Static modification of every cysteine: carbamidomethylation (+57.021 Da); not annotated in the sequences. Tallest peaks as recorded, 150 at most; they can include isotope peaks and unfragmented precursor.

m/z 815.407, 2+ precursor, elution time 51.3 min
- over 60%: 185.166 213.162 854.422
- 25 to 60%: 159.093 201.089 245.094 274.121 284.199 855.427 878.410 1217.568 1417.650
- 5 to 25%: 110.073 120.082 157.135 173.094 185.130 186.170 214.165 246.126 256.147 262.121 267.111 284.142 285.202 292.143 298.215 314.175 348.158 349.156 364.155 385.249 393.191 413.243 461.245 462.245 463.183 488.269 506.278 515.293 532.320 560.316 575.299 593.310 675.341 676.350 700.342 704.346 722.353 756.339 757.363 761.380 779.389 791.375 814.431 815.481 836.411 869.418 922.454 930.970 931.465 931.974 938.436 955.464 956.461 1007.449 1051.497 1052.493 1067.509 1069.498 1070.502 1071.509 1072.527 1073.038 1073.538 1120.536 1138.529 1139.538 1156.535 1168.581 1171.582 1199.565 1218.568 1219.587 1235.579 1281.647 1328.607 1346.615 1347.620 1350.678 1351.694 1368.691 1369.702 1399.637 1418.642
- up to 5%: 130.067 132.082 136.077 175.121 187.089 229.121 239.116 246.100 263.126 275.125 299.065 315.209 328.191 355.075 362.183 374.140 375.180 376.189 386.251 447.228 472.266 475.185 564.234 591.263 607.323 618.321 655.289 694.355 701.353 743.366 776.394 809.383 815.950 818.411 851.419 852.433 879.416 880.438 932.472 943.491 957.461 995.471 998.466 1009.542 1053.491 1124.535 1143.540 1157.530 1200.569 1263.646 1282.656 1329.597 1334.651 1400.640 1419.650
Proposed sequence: VLAEFDTPGHTLSWG (very strong)
Monoisotopic mass: 1628.7835 Da
Intensity explained: 66%
Protein: Beta-hexosaminidase subunit alpha (HEXA, P06865)
Organism: Homo sapiens
Order not fixed by the main ion series: V1-L2, H10-T11, W14-G15
Peak assignments:
110.073,H immonium
120.082,F immonium
157.135,int(LA-CO)
159.093,W immonium
173.094,int(AE-CO)
185.130,int(LA)
185.166,a2+
186.170,a2+ M+1
201.089,int(AE)
213.162,b2+
214.165,b2+ M+1
239.116,int(HT)
246.126,int(SW-CO)
262.121,y2+
263.126,y2+ M+1
274.121,int(SW)
275.125,int(SW) M+1
284.199,b3+
285.202,b3+ M+1
292.143,int(PGH)
314.175,int(LAE)
348.158,int(AEF)
349.156,y3+
364.155,int(FDT)
385.249,a4+
386.251,a4+ M+1
393.191,int(TPGH)
413.243,b4+
461.245,int(LAEF)
463.183,int(AEFD)
506.278,int(PGHTL)
532.320,a5+
560.316,b5+
593.310,int(PGHTLS)
675.341,b6+
700.342,y6+
757.363,y7+
776.394,b7+
836.411,y8-H2O+
854.422,y8+
855.427,y8+ M+1
955.464,y9+
956.461,y9+ M+1
957.461,y9+ M+2
1052.493,y10-H2O+
1053.491,y10-H2O+ M+1
1070.502,y10+
1071.509,y10+ M+1
1168.581,b11+
1199.565,y11-H2O+
1200.569,y11-H2O+ M+1
1217.568,y11+
1218.568,y11+ M+1
1263.646,b12-H2O+
1281.647,b12+
1282.656,b12+ M+1
1328.607,y12-H2O+
1346.615,y12+
1347.620,y12+ M+1
1350.678,b13-H2O+
1368.691,b13+
1369.702,b13+ M+1
1399.637,y13-H2O+
1400.640,y13-H2O+ M+1
1417.650,y13+
1418.642,y13+ M+1
1419.650,y13+ M+2

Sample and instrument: Sample: Homo sapiens. Note that fragmentation was by HCD.